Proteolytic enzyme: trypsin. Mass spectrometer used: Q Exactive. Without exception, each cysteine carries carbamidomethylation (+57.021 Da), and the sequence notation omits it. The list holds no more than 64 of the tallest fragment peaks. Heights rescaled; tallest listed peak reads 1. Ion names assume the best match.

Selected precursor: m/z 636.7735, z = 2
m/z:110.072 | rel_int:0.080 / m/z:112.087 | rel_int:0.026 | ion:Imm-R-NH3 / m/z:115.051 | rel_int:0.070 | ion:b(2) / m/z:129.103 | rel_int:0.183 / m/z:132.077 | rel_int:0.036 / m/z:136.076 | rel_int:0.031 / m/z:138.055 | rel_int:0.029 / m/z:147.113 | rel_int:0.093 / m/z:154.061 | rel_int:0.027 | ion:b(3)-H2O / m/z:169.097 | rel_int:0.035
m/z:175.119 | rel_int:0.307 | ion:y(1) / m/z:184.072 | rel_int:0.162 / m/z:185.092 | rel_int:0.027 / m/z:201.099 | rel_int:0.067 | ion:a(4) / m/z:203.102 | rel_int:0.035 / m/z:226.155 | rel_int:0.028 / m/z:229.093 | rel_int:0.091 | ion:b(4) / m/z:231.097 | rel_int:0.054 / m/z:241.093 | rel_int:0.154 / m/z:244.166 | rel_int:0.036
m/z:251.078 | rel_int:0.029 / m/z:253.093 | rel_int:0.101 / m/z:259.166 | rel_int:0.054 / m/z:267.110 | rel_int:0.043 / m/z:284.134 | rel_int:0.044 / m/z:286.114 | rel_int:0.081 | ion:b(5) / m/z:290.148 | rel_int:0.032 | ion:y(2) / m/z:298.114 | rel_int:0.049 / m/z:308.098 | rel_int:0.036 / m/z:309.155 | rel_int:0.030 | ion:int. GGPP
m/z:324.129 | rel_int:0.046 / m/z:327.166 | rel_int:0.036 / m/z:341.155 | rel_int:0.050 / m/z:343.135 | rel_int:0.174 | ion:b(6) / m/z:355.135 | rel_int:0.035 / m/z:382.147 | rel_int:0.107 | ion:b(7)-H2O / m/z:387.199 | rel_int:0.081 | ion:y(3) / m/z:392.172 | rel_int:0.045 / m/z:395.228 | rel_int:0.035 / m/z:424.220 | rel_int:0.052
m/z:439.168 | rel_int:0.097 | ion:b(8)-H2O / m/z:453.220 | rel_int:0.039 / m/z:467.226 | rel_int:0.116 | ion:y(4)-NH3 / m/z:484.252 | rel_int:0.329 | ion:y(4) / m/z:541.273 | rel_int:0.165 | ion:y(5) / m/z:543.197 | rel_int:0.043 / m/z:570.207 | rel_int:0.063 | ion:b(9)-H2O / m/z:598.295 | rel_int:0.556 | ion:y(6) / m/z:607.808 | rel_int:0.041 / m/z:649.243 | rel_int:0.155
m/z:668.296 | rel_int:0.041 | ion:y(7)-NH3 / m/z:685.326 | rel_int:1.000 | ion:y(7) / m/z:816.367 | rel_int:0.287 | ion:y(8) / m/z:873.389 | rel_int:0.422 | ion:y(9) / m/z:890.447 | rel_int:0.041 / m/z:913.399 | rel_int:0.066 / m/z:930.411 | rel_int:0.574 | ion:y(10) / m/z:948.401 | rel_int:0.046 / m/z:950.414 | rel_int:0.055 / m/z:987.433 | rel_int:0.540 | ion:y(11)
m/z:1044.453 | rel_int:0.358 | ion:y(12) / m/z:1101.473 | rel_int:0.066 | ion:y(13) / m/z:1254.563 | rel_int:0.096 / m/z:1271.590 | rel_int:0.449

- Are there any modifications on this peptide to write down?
  None.

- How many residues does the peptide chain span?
  Peptide length = 16 residues.

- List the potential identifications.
  GGGGGGGGMSGGPPDR
Confidence in the match: 0.99

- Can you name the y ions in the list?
  y1, y2, y3, y4, y5, y6, y7, y8, y9, y10, y11, y12 and y13.

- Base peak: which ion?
  The peak at m/z 685.326 is assigned to y(7), which represents the last 7 residues (SGGPPDR), charge 1+.

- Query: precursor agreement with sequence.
  The calculated m/z comes out at 636.7729, for an error of +0.9 ppm.